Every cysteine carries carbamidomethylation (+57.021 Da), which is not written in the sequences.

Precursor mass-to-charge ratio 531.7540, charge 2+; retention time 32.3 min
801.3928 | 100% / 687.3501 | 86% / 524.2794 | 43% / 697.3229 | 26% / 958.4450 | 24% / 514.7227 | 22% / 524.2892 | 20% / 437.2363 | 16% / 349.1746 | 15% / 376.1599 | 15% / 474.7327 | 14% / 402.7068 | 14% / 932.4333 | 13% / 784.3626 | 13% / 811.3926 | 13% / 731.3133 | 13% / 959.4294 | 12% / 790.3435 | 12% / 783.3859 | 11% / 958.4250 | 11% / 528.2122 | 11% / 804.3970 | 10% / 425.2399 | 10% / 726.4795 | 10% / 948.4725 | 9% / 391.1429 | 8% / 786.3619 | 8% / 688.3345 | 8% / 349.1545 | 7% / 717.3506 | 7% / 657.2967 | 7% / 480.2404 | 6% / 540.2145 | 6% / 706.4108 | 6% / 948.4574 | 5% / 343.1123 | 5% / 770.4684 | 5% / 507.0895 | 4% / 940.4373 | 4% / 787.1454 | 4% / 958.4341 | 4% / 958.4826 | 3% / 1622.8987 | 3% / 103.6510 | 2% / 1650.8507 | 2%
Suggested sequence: NFNYSYVR
ID confidence: 0.98
Mods: none | Calculated monoisotopic mass: 1061.4930 Da | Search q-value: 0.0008 | Organism: Candidatus Lokiarchaeum | Precursor neutral mass: 1061.493 Da
Ion assignments: 376.1599 is b3+, 474.7327 is y7++, 524.2794 is y4+, 528.2122 is int(NYSY), 687.3501 is y5+, 783.3859 is y6-H2O+, 784.3626 is y6-NH3+, 801.3928 is y6+, 948.4574 is y7+

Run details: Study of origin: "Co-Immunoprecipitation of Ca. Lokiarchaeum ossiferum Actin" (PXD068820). The analysed material came from Candidatus Lokiarchaeum ossiferum. Sample details: material: formaldehyde-crosslinked cell lysate; treatment: anti-Lokiactin antibody pull-down; extract: immunoprecipitation, on-bead digest. Proteins were cut into peptides with trypsin. Recorded on timsTOF HT.